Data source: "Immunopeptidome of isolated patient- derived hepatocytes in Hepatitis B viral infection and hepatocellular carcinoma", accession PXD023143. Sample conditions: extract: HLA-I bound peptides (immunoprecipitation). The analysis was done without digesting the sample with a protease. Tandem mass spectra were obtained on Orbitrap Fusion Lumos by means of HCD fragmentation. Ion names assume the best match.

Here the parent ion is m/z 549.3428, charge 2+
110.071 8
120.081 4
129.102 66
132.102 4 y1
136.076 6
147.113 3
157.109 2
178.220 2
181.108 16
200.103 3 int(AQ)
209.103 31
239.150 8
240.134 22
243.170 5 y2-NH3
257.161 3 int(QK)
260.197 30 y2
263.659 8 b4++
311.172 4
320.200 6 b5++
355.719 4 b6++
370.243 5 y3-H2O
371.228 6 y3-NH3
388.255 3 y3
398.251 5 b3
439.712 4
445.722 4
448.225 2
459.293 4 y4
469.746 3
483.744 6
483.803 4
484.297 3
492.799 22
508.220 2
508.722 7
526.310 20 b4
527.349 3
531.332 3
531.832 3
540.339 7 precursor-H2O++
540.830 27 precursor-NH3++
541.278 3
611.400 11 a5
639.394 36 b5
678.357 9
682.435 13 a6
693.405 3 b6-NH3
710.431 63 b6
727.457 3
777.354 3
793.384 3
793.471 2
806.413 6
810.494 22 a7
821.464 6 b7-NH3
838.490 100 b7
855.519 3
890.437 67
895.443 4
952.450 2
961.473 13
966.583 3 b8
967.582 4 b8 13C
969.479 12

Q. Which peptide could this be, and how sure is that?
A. RQIQLAQKL
Probability: 99%